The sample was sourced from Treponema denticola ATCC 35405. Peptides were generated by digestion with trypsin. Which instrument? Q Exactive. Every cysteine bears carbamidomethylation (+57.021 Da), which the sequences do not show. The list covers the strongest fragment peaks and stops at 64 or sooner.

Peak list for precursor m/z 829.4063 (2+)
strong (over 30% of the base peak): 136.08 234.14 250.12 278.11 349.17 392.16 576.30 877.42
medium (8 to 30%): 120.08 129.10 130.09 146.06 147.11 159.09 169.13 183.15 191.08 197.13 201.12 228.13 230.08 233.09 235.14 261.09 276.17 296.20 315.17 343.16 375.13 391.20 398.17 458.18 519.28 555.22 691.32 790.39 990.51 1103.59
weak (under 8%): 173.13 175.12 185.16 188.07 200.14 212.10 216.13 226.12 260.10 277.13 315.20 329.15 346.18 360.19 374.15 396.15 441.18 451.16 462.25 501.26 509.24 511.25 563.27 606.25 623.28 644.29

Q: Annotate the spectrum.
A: y1 = 147.11, y2 = 234.14, y3 = 349.17, y4 = 462.25, y5 = 519.28, y6 = 576.30, y7 = 691.32, y8 = 790.39, y9 = 877.42, y10 = 990.51, y11 = 1103.59, b2 = 278.11, b3 = 392.16, b4 = 555.22, y1-H2O = 129.10, y1-NH3 = 130.09, y2-H2O = 216.13, y5-H2O = 501.26, b2-H2O = 260.10, b2-NH3 = 261.09, b3-H2O = 374.15, b3-NH3 = 375.13, a2 = 250.12, internal IS-CO = 173.13, internal IS = 201.12, internal GGI = 228.13, internal DGG = 230.08, internal VDGG = 329.15, internal DGGI = 343.16, internal NYL = 391.20, internal YNY = 441.18, Y immonium = 136.08

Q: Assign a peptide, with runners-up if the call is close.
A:
1) NYNYLISVDGGIDSK [0.99]

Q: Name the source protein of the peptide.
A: Ribulose-phosphate 3-epimerase (rpe, Q73JH8), residues 169 to 183.

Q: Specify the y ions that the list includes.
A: y1, y2, y3, y4, y5, y6, y7, y8, y9, y10 and y11.

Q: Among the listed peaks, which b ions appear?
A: b2, b3 and b4.

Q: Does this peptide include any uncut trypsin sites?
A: No site was missed.